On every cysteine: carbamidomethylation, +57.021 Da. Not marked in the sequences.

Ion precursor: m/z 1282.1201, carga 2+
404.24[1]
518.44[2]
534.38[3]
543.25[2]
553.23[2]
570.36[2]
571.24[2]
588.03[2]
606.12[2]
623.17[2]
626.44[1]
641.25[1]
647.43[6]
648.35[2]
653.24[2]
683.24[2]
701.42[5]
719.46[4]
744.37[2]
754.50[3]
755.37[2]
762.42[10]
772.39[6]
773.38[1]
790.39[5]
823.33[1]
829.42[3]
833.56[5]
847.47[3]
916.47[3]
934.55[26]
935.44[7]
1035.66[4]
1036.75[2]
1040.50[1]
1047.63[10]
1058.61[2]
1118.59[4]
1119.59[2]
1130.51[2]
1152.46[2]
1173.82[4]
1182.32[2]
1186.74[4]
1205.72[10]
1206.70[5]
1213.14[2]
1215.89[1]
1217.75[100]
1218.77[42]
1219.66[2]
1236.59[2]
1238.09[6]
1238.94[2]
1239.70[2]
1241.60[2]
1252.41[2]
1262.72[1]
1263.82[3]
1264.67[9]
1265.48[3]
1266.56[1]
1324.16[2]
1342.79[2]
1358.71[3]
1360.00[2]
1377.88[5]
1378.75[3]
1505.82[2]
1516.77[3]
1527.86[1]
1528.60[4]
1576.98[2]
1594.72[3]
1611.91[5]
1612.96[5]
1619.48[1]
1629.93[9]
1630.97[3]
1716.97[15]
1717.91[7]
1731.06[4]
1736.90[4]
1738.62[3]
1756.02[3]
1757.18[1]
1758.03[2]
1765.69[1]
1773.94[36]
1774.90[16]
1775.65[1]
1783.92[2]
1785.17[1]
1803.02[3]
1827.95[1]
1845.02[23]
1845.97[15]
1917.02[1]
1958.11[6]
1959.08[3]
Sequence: MSGTTQIAGPNQTASAITADENVSAK
Confidence: 99%
Calculated monoisotopic mass: 2562.2232 Da; Precursor error: +1.0 ppm; Matched intensity: 51%; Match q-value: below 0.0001; Precursor neutral mass: 2562.226 Da
Matched peaks: 518.44 is y5, 647.43 is y6, 762.42 is y7, 833.56 is y8, 934.55 is y9, 1047.63 is y10, 1118.59 is y11, 1205.72 is y12, 1377.88 is y14, 1716.97 is y17, 1773.94 is y18, 1845.02 is y19, 1958.11 is y20, 719.46 is b7, 790.39 is b8, 847.47 is b9, 1186.74 is b12, 1358.71 is b14, 1516.77 is b16, 1629.93 is b17, 1731.06 is b18, 1917.02 is b20, 1756.02 is y18-18, 701.42 is b7-18, 772.39 is b8-18, 829.42 is b9-18, 1611.91 is b17-18, 1612.96 is b17-17, 1783.92 is b19-18, 648.35 is y6 iso1, 935.44 is y9 iso1, 1119.59 is y11 iso1, 1206.70 is y12 iso1, 1378.75 is y14 iso1, 1630.97 is b17 iso1, 1717.91 is y17 iso1, 1757.18 is y18-18 iso1, 1774.90 is y18 iso1, 1845.97 is y19 iso1, 1959.08 is y20 iso1

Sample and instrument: The sample originates from Cutibacterium granulosum DSM 20700. Proteins were cut into peptides with trypsin. The spectra come from Orbitrap Fusion Lumos, and fragmentation was by CID. Fragments were measured at unit resolution, so match them within 0.5 m/z.